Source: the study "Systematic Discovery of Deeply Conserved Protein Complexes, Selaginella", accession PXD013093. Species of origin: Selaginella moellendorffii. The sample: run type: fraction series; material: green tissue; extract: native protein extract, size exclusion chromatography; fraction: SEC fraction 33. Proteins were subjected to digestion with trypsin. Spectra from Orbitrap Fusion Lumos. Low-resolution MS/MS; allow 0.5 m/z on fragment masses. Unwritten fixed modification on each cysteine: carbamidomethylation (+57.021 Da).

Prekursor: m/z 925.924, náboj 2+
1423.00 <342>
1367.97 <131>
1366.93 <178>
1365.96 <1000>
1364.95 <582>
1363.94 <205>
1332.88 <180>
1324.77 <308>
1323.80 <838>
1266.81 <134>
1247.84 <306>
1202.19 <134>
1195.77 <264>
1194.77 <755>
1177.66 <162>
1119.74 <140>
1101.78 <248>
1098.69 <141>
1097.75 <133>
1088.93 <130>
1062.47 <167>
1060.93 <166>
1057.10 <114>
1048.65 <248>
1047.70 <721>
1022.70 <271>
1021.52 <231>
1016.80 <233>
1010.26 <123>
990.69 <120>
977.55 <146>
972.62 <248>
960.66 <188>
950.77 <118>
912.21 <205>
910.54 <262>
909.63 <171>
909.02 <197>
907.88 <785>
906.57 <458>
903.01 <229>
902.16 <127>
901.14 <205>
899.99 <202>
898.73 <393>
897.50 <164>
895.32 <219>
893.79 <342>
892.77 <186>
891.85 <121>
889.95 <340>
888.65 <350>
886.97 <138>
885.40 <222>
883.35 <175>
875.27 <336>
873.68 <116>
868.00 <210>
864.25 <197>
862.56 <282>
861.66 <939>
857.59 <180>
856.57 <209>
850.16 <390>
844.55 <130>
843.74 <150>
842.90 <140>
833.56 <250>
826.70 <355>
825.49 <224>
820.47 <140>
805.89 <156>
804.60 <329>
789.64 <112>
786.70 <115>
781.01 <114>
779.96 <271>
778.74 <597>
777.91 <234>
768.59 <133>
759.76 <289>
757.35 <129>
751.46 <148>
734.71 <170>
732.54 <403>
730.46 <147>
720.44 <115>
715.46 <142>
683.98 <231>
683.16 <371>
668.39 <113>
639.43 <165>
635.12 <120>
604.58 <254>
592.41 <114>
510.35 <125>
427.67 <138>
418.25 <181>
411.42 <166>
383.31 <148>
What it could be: {"EGEIVEFSVEQGEDQR": "99%"}
Molecular formula: C77H119N21O32 | Calculated monoisotopic mass: 1849.8330 Da | Matched intensity: 30% | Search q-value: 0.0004 | Protein: Uncharacterized protein (SELMODRAFT_154869, D8SF43) | Residues: 51-66 | Measured neutral mass: 1849.833 Da | Order taken from the database: E1-E3, G12-R16
What each peak is: 411.42 [b4-18], 604.58 [y5], 639.43 [b6-18], 715.46 [y6-17], 732.54 [y6], 768.59 [y13^2], 804.60 [b7], 861.66 [y7], 862.56 [y7 13C], 873.68 [b8-18], 960.66 [y8], 990.69 [b9], 1047.70 [y9], 1048.65 [y9 13C], 1101.78 [b10-18], 1119.74 [b10], 1194.77 [y10], 1195.77 [y10 13C], 1247.84 [b11], 1323.80 [y11], 1324.77 [y11 13C], 1423.00 [y12]